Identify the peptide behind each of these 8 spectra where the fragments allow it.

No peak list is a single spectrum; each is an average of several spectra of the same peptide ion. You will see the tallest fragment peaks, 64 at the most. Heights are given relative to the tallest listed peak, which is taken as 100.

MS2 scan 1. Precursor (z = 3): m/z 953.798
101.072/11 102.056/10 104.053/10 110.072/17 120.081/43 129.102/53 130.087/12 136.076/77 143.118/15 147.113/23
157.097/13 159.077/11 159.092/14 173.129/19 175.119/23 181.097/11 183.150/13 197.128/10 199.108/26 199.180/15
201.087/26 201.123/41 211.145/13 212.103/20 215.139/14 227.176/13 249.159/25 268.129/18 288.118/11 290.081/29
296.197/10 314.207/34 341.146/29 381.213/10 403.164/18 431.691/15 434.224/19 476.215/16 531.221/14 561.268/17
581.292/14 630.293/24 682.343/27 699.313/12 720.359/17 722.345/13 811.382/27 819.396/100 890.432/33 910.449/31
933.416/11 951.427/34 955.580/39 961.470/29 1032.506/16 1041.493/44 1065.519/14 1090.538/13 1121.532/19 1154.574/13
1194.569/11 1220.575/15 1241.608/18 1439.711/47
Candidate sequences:
  C(+57.02)EIQVSYAIGVAEPTSIMVETFGTEK: 99%
Share of listed intensity explained: 57%; Source protein: S-adenosylmethionine synthase (metK, P0A817)
Labelled peaks: 101.072 -> immonium Q, 102.056 -> immonium E, 104.053 -> immonium M, 120.081 -> immonium F, 129.102 -> y1-H2O, 130.087 -> y1-NH3, 136.076 -> immonium Y, 147.113 -> y1, 157.097 -> internal-GV, 159.077 -> internal-GT, 173.129 -> internal-SI-CO, 181.097 -> internal-PT-H2O, 199.108 -> internal-PT, 201.087 -> internal-AE, 201.123 -> internal-SI, 288.118 -> internal-GTE, 290.081 -> b2, 403.164 -> b3, 434.224 -> y4, 531.221 -> b4, 581.292 -> y5, 630.293 -> b5, 682.343 -> y6, 699.313 -> b6-H2O, 720.359 -> y13^2, 811.382 -> y7, 910.449 -> y8, 933.416 -> b8-H2O, 951.427 -> b8, 1041.493 -> y9, 1121.532 -> b10, 1154.574 -> y10, 1241.608 -> y11, 1439.711 -> y13

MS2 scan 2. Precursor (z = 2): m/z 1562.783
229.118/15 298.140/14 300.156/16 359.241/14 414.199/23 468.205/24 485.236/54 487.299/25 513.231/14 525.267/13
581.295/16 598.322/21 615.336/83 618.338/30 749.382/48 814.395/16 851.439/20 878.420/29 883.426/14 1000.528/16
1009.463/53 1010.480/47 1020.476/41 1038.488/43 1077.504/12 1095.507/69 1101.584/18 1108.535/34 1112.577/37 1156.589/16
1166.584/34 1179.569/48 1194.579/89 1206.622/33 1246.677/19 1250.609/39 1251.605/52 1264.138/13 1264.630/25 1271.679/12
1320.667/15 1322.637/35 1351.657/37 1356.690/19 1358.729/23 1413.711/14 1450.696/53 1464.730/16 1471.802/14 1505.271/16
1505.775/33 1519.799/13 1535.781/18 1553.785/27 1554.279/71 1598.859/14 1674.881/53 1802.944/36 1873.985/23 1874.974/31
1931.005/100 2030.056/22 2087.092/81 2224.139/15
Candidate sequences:
  DLANALDTSHGVGAQLPLTAAVMEMMQALR: 95%
Share of listed intensity explained: 83%; Source protein: 2-hydroxy-3-oxopropionate reductase (garR, P0ABQ2)
Labelled peaks: 229.118 -> b2, 300.156 -> b3, 359.241 -> y3, 414.199 -> b4, 468.205 -> b5-NH3, 485.236 -> b5, 487.299 -> y4, 581.295 -> b6-NH3, 598.322 -> b6, 618.338 -> y5, 749.382 -> y6, 814.395 -> b8, 878.420 -> y7, 883.426 -> b9-H2O, 1009.463 -> y8, 1010.480 -> a10, 1020.476 -> b10-H2O, 1038.488 -> b10, 1077.504 -> b11-H2O, 1095.507 -> b11, 1108.535 -> y9, 1112.577 -> y21^2, 1166.584 -> a12, 1179.569 -> y10, 1194.579 -> b12, 1206.622 -> y23^2, 1250.609 -> y11, 1251.605 -> b13, 1264.138 -> y24^2, 1264.630 -> y24^2+i, 1320.667 -> y25^2, 1322.637 -> b14, 1351.657 -> y12, 1450.696 -> b15, 1464.730 -> y13, 1505.271 -> y29^2, 1505.775 -> y29^2+i, 1553.785 -> p-H2O^2, 1554.279 -> p-NH3^2, 1674.881 -> y15, 1802.944 -> y16, 1873.985 -> y17, 1874.974 -> b19, 1931.005 -> y18, 2030.056 -> y19, 2087.092 -> y20, 2224.139 -> y21

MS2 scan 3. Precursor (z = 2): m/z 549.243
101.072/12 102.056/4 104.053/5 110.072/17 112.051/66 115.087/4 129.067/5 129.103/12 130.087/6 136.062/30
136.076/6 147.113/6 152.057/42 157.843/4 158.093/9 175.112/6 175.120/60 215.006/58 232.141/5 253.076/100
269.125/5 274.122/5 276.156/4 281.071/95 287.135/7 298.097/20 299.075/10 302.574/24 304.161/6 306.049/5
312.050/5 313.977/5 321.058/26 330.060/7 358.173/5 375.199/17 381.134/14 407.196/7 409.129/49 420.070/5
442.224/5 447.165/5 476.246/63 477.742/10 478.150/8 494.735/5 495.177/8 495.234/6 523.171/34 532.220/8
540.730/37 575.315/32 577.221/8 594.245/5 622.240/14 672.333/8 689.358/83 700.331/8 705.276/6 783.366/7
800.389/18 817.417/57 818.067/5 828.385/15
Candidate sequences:
  C(+39.99)HQNVTAER: 99%
Share of listed intensity explained: 62%
Labelled peaks: 101.072 -> immonium Q, 102.056 -> immonium E, 110.072 -> immonium H, 158.093 -> y1-NH3, 175.120 -> y1, 253.076 -> a2, 281.071 -> b2, 287.135 -> y2-NH3, 304.161 -> y2, 358.173 -> y3-NH3, 375.199 -> y3, 381.134 -> a3, 409.129 -> b3, 476.246 -> y4, 477.742 -> y8^2, 495.177 -> a4, 523.171 -> b4, 540.730 -> p-NH3^2, 575.315 -> y5, 594.245 -> a5, 622.240 -> b5, 672.333 -> y6-NH3, 689.358 -> y6, 705.276 -> b6-H2O, 800.389 -> y7-NH3, 817.417 -> y7

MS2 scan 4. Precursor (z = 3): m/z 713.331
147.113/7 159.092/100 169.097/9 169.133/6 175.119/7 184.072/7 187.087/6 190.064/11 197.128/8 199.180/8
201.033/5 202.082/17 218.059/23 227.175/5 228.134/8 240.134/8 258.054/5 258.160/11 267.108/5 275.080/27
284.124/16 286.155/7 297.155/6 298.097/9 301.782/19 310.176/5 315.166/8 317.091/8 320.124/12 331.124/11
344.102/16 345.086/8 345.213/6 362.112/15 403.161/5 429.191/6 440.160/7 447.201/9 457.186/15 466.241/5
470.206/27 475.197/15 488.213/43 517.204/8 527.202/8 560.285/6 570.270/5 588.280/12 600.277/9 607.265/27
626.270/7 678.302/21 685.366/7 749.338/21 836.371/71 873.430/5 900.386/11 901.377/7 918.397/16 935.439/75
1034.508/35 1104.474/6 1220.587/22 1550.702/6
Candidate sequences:
  C(+57.02)GGSLIN(+0.98)SQWVVSAAHC(+57.02)YK: 99%
Share of listed intensity explained: 74%
Labelled peaks: 147.113 -> y1, 159.092 -> immonium W, 184.072 -> internal-GGS-H2O, 190.064 -> a2, 199.180 -> internal-LI-CO, 202.082 -> internal-GGS, 218.059 -> b2, 227.175 -> internal-LI, 258.160 -> internal-WV-CO, 275.080 -> b3, 286.155 -> internal-WV, 298.097 -> internal-HC(+57.02), 310.176 -> y2, 315.166 -> internal-GGSL, 331.124 -> internal-N(+0.98)SQ, 344.102 -> b4-H2O, 362.112 -> b4, 447.201 -> a5, 457.186 -> b5-H2O, 470.206 -> y3, 475.197 -> b5, 517.204 -> internal-N(+0.98)SQW, 560.285 -> a6, 570.270 -> b6-H2O, 588.280 -> b6, 607.265 -> y4, 678.302 -> y5, 749.338 -> y6, 836.371 -> y7, 900.386 -> b9-H2O, 901.377 -> b9-NH3, 918.397 -> b9, 935.439 -> y8, 1034.508 -> y9, 1104.474 -> b10, 1220.587 -> y10, 1550.702 -> y13

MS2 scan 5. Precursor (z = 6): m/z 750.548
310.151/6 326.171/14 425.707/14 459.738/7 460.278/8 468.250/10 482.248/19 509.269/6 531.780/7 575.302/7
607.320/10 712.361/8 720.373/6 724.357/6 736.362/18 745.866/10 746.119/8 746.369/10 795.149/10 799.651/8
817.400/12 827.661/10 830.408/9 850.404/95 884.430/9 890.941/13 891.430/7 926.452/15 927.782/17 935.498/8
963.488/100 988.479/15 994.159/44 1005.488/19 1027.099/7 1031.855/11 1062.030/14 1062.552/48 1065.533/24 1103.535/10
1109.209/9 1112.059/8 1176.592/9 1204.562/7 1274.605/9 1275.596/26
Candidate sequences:
  ATHPTVENLVLETISLEYHEVLSAAFGHQVEENKHN(+0.98)ALEK: 85%
  something unlisted: 15%
Share of listed intensity explained: 69%; Source protein: Hydrogenase-2 small chain (hybO, P69741)
Labelled peaks: 310.151 -> b3, 425.707 -> b8^2, 460.278 -> y4, 482.248 -> b9^2, 531.780 -> b10^2, 575.302 -> y5, 607.320 -> b6, 712.361 -> y6, 736.362 -> b7, 817.400 -> y14^2, 850.404 -> b8, 884.430 -> y23^3, 890.941 -> y15^2, 891.430 -> y15^2+i, 926.452 -> y16^2, 935.498 -> a9, 963.488 -> b9, 994.159 -> y26^3, 1005.488 -> y18^2, 1031.855 -> y27^3, 1062.030 -> y19^2, 1062.552 -> b10, 1065.533 -> y28^3

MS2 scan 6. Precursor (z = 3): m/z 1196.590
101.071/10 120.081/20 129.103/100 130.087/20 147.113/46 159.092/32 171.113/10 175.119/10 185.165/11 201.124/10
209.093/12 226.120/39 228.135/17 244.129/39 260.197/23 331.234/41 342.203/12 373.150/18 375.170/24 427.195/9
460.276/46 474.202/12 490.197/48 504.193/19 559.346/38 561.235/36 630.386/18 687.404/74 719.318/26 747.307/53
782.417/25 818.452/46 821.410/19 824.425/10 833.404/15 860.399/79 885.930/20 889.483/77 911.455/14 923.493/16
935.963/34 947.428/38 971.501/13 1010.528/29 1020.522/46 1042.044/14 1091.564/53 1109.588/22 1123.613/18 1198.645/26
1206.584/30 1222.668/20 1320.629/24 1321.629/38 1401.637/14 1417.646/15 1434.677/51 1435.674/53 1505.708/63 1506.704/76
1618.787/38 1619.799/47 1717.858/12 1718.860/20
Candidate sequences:
  DKMDAWLSGPNAN(+0.98)KIEVVIANNDAMAMGAVEALK: 60%
  DKMDAWLSGPN(+0.98)ANKIEVVIANNDAMAMGAVEALK: 35%
Source protein: D-galactose/methyl-galactoside binding periplasmic protein MglB (mglB, P0AEE5)
Labelled peaks for the leading candidate: 129.103 -> y1-H2O, 130.087 -> y1-NH3, 147.113 -> y1, 159.092 -> immonium W, 171.113 -> internal-AV, 201.124 -> internal-LS, 226.120 -> b2-H2O, 228.135 -> internal-GAV, 244.129 -> b2, 260.197 -> y2, 331.234 -> y3, 342.203 -> internal-IEV, 373.150 -> internal-DAW, 375.170 -> b3, 460.276 -> y4, 490.197 -> b4, 504.193 -> internal-MDAW, 559.346 -> y5, 561.235 -> b5, 630.386 -> y6, 687.404 -> y7, 719.318 -> a6, 747.307 -> b6, 818.452 -> y8, 860.399 -> b7, 889.483 -> y9, 935.963 -> b17^2, 947.428 -> b8, 1020.522 -> y10, 1042.044 -> b19^2, 1091.564 -> y11, 1206.584 -> y12, 1320.629 -> y13, 1321.629 -> y13+i, 1417.646 -> y14-NH3, 1434.677 -> y14, 1435.674 -> y14+i, 1505.708 -> y15, 1506.704 -> b29-NH3^2, 1618.787 -> y16, 1619.799 -> y16+i, 1717.858 -> y17, 1718.860 -> y17+i

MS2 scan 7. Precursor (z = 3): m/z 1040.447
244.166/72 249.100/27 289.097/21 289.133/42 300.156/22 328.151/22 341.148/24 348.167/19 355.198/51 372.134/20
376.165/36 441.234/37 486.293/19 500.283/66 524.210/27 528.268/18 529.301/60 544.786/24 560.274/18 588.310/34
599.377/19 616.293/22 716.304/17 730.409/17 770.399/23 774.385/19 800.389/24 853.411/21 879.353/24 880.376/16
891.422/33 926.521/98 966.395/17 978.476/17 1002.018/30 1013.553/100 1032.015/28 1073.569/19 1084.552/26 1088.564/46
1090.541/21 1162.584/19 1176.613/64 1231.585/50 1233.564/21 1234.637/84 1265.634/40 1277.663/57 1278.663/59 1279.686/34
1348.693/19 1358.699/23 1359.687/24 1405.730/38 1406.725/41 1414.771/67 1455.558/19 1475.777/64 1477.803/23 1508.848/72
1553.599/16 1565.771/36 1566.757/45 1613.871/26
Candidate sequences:
  C(+57.02)KSPDQYGDN(+0.98)C(+57.02)EVC(+57.02)GATYSPTELIEPK: 99%
Share of listed intensity explained: 40%; Source protein: Methionine--tRNA ligase (metG, P00959)
Labelled peaks: 244.166 -> y2, 289.097 -> internal-C(+57.02)GA, 289.133 -> b2, 328.151 -> internal-PTE, 341.148 -> internal-PDQ, 348.167 -> a3, 355.198 -> y3-H2O, 376.165 -> b3, 441.234 -> internal-PTEL, 486.293 -> y4, 599.377 -> y5, 716.304 -> b6, 926.521 -> y8, 1013.553 -> y9, 1176.613 -> y10, 1277.663 -> y11, 1278.663 -> y11+i, 1279.686 -> y11+2i, 1348.693 -> y12, 1405.730 -> y13, 1406.725 -> y13+i

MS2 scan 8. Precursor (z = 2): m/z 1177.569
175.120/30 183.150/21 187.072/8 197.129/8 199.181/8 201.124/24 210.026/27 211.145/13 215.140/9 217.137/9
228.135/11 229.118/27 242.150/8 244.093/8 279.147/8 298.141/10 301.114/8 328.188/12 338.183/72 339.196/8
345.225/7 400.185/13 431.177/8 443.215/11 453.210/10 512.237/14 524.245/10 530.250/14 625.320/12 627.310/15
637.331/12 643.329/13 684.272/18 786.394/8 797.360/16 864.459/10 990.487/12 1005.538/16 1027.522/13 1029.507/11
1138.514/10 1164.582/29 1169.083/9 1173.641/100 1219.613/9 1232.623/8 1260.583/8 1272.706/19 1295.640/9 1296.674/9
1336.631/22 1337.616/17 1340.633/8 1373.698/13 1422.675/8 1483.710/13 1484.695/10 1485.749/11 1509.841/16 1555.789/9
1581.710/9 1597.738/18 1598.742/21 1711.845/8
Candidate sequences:
  DLVDSLIN(+0.98)FGDHYQVLADYR: 99%
Share of listed intensity explained: 44%; Source protein: Glycogen phosphorylase (glgP, P0AC86)
Labelled peaks: 175.120 -> y1, 187.072 -> internal-AD, 201.124 -> a2, 228.135 -> internal-QV, 229.118 -> b2, 328.188 -> b3, 338.183 -> y2, 443.215 -> b4, 453.210 -> y3, 512.237 -> b5-H2O, 524.245 -> y4, 530.250 -> b5, 625.320 -> b6-H2O, 637.331 -> y5, 643.329 -> b6, 864.459 -> y7, 1027.522 -> y8, 1164.582 -> y9, 1336.631 -> y11, 1337.616 -> y11+i, 1483.710 -> y12, 1484.695 -> y12+i, 1581.710 -> y13-NH3, 1598.742 -> y13

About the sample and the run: The biological source of the sample is Escherichia coli. Ions fragmented via HCD.